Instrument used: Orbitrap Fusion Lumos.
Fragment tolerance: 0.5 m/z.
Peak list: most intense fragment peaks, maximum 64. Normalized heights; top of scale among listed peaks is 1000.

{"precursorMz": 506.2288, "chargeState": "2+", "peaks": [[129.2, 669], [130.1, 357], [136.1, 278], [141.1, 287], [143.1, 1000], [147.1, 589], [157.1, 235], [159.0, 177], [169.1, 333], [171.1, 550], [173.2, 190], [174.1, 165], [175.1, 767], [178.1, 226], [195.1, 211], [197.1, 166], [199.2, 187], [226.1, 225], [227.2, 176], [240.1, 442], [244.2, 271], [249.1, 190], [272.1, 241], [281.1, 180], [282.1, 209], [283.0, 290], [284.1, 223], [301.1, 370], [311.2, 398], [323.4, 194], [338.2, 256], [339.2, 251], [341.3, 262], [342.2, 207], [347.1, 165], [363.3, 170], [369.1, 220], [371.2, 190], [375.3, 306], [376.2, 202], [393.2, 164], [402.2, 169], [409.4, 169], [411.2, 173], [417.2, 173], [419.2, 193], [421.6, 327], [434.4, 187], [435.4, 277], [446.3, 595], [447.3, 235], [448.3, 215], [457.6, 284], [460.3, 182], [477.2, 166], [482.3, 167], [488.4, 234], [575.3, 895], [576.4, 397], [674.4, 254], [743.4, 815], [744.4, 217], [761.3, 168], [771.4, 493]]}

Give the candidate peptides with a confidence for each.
{"AVS(ph)VEAAER": "near certain, 99%"}

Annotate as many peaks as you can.
143.1 a2
157.1 y1-H2O
171.1 b2
175.1 y1
240.1 b3-H3PO4
338.2 b3
375.3 y3
419.2 b4-H2O
446.3 y4
447.3 y4 iso1
575.3 y5
576.4 y5 iso1
674.4 y6
743.4 y7-H3PO4
744.4 y7-H3PO4 iso1

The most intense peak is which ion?
The peak at m/z 143.1 belongs to a2, i.e. the first 2 residues (AV), charge 1+, minus CO.

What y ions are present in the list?
y1, y3, y4, y5 and y6.

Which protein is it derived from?
SRC kinase signaling inhibitor 1 (Srcin1, Q9QWI6), residues 972 to 980.

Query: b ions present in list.
b2 and b3.